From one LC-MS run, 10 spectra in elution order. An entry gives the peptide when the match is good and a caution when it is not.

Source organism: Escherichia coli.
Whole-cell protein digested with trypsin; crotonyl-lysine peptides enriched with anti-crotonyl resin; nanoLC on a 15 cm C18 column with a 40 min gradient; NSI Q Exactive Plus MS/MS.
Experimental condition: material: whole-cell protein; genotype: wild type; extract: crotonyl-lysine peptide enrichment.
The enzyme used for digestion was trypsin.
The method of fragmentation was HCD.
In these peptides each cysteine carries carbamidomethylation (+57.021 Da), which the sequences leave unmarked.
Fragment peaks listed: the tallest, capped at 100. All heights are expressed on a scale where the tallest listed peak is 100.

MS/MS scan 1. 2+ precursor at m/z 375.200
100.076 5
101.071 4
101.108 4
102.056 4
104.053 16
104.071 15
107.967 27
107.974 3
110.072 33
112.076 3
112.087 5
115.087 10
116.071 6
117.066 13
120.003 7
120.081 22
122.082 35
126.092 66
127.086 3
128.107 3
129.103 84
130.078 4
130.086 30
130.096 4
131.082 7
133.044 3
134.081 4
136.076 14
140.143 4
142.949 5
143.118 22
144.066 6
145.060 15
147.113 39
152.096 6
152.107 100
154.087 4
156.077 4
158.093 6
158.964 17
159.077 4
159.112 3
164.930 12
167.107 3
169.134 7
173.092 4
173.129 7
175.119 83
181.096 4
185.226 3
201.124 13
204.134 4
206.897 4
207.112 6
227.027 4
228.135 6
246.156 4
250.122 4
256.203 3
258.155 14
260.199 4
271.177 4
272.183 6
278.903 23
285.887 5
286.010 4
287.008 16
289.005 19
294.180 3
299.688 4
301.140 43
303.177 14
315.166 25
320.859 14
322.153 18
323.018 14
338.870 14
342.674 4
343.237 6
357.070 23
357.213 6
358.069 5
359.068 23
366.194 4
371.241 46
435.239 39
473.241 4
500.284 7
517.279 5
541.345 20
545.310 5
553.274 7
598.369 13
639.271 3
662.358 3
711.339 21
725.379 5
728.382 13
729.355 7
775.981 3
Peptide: no confident match

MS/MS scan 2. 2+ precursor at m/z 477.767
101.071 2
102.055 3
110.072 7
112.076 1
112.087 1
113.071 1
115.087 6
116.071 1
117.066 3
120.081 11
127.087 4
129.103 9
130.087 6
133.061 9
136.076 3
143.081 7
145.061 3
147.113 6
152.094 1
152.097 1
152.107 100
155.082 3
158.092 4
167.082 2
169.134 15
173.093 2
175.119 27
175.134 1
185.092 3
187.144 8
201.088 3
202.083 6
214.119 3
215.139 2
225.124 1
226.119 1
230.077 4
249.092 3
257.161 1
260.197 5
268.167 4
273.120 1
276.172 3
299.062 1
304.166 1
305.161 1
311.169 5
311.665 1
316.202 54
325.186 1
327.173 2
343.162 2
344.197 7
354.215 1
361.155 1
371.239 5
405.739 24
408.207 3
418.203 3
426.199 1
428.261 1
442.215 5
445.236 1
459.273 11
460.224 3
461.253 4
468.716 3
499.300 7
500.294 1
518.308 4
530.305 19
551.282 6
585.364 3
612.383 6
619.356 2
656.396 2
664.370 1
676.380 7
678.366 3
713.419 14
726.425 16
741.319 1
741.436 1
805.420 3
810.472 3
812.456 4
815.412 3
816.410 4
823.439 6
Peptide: unassigned

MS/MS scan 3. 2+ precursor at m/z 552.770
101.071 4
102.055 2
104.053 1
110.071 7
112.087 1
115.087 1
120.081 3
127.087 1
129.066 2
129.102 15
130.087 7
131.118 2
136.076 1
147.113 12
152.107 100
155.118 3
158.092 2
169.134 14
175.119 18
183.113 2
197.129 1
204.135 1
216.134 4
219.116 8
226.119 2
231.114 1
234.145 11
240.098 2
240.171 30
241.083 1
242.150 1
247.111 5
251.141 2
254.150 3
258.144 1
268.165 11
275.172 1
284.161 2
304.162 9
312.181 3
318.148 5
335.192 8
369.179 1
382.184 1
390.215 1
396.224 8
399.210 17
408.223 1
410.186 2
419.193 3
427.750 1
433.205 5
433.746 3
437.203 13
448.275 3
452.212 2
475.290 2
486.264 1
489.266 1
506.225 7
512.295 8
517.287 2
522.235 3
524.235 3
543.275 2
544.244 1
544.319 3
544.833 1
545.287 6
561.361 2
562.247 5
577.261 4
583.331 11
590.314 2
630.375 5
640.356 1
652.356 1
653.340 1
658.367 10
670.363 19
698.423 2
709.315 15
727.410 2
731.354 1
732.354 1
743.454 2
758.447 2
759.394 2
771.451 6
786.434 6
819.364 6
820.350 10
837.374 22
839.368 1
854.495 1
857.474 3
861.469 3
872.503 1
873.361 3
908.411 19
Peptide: K[Crotonyl]ACSVAASDK (prob. 0.45)
What each peak is:
- 129.102: y1-H2O
- 130.087: y1-NH3
- 147.113: y1
- 169.134: a1
- 240.171: a2
- 242.150: int(VAA)
- 251.141: b2-NH3
- 258.144: int(SVA)
- 268.165: b2
- 410.186: b3-H2O
- 419.193: y8²⁺
- 590.314: y6
- 819.364: y8-H2O
- 820.350: y8-NH3
- 837.374: y8
- 908.411: y9
Apparently also in the isolation window: M[Oxidation]VAPVDGTIGK (2+), giving y2 204.135, b2 247.111, b3 318.148, y5 475.290, y8 786.434, y9 857.474

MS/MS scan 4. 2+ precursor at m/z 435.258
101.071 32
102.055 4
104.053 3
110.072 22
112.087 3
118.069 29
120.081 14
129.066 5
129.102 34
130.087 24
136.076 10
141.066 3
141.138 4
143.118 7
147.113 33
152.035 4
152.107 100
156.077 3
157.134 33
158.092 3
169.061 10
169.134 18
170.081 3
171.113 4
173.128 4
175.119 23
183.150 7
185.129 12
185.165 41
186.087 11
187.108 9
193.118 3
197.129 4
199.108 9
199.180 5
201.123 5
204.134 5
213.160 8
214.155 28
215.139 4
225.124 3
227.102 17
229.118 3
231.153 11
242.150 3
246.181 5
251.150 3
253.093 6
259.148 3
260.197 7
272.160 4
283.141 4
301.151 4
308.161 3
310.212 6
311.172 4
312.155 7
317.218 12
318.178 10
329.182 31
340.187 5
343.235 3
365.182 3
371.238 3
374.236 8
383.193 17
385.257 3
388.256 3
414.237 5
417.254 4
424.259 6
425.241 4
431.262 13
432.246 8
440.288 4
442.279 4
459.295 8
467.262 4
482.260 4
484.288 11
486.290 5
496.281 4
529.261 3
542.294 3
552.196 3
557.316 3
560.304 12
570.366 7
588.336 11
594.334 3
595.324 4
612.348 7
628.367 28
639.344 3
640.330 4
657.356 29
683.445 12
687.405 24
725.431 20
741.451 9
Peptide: VLPELNGK (prob. 0.95)
What each peak is:
- 102.055: imm. E
- 129.102: y1-H2O
- 130.087: y1-NH3
- 147.113: y1
- 185.165: a2
- 187.108: y2-NH3
- 204.134: y2
- 213.160: b2
- 301.151: y3-NH3
- 310.212: b3
- 318.178: y3
- 329.182: y6²⁺
- 340.187: int(LPE)
- 414.237: y4-NH3
- 431.262: y4
- 542.294: y5-H2O
- 560.304: y5
- 639.344: y6-H2O
- 640.330: y6-NH3
- 657.356: y6

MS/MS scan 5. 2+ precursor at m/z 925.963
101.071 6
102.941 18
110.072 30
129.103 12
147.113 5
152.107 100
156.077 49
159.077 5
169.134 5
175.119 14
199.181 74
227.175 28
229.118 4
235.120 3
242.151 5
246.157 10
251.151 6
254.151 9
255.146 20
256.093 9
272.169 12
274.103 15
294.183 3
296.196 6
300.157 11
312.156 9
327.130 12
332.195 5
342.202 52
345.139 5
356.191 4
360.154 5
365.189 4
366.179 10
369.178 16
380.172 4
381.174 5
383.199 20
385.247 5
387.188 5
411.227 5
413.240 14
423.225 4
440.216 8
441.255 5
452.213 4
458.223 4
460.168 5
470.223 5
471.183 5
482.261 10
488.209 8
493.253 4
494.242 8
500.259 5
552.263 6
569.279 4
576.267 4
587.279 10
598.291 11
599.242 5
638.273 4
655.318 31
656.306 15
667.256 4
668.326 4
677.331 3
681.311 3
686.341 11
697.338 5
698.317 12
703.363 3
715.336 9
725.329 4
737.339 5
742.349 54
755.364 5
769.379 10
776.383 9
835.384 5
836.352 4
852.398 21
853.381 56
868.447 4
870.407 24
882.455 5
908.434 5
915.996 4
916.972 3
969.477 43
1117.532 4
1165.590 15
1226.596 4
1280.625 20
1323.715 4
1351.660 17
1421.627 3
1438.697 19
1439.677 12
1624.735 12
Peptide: unknown

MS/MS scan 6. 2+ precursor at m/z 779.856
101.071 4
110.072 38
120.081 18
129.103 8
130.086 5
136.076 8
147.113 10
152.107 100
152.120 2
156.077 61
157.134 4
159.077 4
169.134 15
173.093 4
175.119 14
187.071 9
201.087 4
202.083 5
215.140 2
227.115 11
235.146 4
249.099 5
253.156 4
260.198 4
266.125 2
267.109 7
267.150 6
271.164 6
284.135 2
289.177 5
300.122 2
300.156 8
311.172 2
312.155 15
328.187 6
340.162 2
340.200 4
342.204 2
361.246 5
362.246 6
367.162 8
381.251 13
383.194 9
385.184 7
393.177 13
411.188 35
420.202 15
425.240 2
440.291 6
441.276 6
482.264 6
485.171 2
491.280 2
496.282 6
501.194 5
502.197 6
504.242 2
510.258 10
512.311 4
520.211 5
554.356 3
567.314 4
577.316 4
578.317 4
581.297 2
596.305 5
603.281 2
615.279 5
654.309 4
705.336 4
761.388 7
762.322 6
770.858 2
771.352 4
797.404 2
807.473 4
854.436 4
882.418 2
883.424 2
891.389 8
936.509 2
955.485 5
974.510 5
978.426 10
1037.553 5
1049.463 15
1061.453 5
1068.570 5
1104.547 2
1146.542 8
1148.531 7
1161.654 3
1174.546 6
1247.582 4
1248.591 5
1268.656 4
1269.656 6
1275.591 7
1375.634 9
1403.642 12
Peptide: no peptide assigned

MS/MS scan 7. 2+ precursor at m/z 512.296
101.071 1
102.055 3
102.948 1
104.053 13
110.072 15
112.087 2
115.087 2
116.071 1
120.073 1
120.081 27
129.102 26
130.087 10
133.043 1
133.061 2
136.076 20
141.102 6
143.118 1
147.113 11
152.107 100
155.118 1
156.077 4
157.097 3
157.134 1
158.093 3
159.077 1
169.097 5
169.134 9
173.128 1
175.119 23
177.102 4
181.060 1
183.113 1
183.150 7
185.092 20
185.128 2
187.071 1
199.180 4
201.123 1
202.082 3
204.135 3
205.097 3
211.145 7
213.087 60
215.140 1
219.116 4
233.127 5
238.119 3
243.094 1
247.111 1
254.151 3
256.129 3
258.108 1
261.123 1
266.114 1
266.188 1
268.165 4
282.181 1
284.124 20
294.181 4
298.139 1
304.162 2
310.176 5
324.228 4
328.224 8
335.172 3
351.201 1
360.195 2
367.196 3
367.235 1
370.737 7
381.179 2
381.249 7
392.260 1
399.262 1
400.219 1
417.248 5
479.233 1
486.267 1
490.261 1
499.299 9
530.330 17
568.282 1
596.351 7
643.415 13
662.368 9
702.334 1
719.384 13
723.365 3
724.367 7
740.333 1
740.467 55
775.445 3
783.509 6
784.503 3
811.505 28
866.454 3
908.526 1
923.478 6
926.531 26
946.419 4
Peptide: unassigned

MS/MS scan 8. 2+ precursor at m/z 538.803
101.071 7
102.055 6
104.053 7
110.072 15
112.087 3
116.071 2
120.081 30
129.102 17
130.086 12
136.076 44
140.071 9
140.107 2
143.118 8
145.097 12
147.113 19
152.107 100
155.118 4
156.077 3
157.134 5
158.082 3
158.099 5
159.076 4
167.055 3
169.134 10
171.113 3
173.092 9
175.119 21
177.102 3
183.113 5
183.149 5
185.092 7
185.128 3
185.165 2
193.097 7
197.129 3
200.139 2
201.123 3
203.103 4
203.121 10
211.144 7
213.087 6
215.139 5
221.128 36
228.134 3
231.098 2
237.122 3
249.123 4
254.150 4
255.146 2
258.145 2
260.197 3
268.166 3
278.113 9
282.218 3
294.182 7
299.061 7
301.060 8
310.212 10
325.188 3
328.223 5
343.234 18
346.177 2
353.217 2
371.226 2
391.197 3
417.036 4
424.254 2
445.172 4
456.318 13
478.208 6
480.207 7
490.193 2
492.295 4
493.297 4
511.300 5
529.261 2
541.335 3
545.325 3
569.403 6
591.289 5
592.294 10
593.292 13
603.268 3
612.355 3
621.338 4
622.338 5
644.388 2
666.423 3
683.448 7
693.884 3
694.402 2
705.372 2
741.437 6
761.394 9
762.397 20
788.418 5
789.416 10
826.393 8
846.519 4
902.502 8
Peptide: ETYNILK[Crotonyl]K (prob. 0.95)
What each peak is:
- 102.055: a1
- 129.102: y1-H2O
- 130.086: y1-NH3
- 136.076: imm. Y
- 147.113: y1
- 203.103: a2
- 213.087: b2-H2O
- 231.098: b2
- 343.234: y2
- 456.318: y3
- 490.193: b4-H2O
- 569.403: y4
- 666.423: y5-NH3
- 683.448: y5

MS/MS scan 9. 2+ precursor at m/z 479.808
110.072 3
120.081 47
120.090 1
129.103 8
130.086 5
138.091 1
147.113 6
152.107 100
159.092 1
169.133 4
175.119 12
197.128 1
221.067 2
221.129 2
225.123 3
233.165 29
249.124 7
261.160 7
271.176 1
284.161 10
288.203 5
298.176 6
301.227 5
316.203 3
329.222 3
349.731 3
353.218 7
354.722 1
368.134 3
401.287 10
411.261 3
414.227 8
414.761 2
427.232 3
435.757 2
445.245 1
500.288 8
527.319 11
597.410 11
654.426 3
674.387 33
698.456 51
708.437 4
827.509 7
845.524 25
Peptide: IFTK[Crotonyl]IIR (prob. 0.98)
What each peak is:
- 120.081: imm. F
- 175.119: y1
- 221.129: int(FT-CO)
- 233.165: a2
- 249.124: int(FT)
- 261.160: b2
- 271.176: y2-NH3
- 288.203: y2
- 298.176: int(TK[Crotonyl])
- 349.731: y5²⁺
- 401.287: y3
- 411.261: int(TK[Crotonyl]I)
- 427.232: int(FTK[Crotonyl]-H2O)
- 445.245: int(FTK[Crotonyl])
- 597.410: y4
- 698.456: y5
- 827.509: y6-H2O
- 845.524: y6

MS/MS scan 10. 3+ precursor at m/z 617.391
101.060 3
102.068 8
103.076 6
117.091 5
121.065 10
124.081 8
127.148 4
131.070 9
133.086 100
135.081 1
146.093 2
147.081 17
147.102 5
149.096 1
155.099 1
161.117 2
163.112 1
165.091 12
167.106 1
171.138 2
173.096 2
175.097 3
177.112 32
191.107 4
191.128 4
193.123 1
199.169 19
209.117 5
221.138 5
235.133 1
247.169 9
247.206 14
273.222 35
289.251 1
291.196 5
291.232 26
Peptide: no peptide assigned